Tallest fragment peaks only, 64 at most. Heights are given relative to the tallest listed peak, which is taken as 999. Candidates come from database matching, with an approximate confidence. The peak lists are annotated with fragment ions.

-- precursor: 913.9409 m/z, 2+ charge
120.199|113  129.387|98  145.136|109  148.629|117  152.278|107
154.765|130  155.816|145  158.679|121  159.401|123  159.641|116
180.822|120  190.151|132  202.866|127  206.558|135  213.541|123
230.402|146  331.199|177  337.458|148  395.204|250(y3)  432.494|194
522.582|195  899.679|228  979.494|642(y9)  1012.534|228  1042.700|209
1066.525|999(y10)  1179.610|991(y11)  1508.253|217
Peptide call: AQSM(+15.99)DVLSSQANIAGYR
Certainty: strong
PTMs: oxidation on M4; Mass error: +2.4 ppm; Share of listed intensity explained: 45%; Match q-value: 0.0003; Protein's organism: Candidatus Thiodictyon

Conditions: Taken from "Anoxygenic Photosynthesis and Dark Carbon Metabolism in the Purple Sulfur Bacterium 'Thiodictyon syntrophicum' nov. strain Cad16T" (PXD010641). The sample under study is from Candidatus Thiodictyon syntrophicum str. Cad16. Recorded for this sample: strain: Cad16T; genome: GCA_002813775.1; material: cells from in situ dialysis bag culture; medium: autotrophic Pfennig's medium II; setting: Lake Cadagno chemocline, in situ. enzyme=trypsin. The peptide ions were fragmented by HCD; the mass spectrometer was Q Exactive.